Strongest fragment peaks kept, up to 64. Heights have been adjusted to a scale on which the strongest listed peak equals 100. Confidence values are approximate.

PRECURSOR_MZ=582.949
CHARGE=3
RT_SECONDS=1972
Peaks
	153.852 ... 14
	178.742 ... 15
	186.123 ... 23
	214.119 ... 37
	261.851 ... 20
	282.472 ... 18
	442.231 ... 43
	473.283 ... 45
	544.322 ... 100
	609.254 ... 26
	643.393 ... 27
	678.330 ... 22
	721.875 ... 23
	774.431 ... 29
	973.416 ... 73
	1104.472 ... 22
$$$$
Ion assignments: y5 at 544.322, b9 at 973.416, y4 at 473.283, y7 at 774.431, y6 at 643.393, y13-NH3 2+ at 721.875, b10 at 1104.472
Candidate: DGDEEAKVEMVAANLR (confidence 0.90)
Mods: none | Molecular formula: C71H119N21O28S | Calculated mass: 1745.8254 Da | Explained intensity: 59% | Bonds covered: 4 of 15 | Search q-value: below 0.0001 | Source protein: RNA polymerase sigma factor SigA (sigA, A0A0D8FTL8) | Species: Ferrimicrobium acidiphilum | Order not fixed by the main ion series: D1-E9, A13-R16

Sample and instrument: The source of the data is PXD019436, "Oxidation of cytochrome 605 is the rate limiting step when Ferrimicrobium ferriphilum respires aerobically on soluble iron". The sample analysed here came from Ferrimicrobium acidiphilum DSM 19497. Sample conditions: strain: DSM 19497; material: cells. Proteolysis: trypsin. Acquisition: HCD on Orbitrap Fusion.